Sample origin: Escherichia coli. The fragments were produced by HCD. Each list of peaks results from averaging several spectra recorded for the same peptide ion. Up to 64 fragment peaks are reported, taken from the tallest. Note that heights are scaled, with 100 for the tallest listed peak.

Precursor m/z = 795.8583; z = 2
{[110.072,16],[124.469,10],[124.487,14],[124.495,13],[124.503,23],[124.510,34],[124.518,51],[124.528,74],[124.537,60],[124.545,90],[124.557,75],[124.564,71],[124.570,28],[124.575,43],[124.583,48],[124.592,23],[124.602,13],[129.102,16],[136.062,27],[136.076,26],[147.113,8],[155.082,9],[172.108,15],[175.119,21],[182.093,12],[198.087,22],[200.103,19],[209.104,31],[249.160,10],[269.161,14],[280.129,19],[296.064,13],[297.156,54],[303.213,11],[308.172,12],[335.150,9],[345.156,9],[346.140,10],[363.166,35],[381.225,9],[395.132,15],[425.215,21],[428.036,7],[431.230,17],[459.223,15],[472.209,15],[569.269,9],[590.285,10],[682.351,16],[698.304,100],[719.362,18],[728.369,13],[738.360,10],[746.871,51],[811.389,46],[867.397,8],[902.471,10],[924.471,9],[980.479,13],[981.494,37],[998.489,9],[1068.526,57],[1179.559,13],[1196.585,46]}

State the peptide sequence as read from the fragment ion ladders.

The precursor, m/z 795.8583 with charge state 2+, has neutral mass 1589.702 Da.

y ladder, starting at 19.018 for water plus a proton, read from the C-terminus:
y1 175.119: +156.101 = R
y ion 335.150: +160.031 = a gap, perhaps C + G
y ion 472.209: +137.059 = H
y ion 698.304: +226.095 = a gap, perhaps E + P
y ion 811.389: +113.085 = L/I
y ion 924.471: +113.082 = L/I
y ion 981.494: +57.023 = G
y ion 1068.526: +87.032 = S
y ion 1196.585: +128.059 = Q
Last y ion to whole peptide (MH+): 394.12 = an unread stretch

b ladder from the N-terminus, baseline proton = 1.007:
b ion 296.064: +295.057 = an unread stretch
b ion 395.132: +99.068 = V

Sequence with mass gaps: <295.057>VQSGLL<226.095>H<160.031>R. Any L could be I.

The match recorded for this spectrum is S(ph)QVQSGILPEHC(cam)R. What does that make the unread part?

S(ph)Q weighs 295.057, for the gap of 295.057.
PE weighs 226.095, for the gap of 226.095.
C(cam) weighs 160.031, for the gap of 160.031.
The peptide's calculated mass is 1589.702 Da.

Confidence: 0.99
Fragment annotation: y1 (175.12), y2 (335.15), y3 (472.21), y5 (698.30), y6 (811.39), y7 (924.47), y8 (981.49), y9 (1068.53), y10 (1196.59), b2 (296.06), b3 (395.13), y10-17 (1179.56), y10-17^2+ (590.29), b2-98 (198.09), b3-98 (297.16), b4-98 (425.22), b6-98 (569.27), b7-98 (682.35), precursor-98^2+ (746.87), imm(H) (110.07)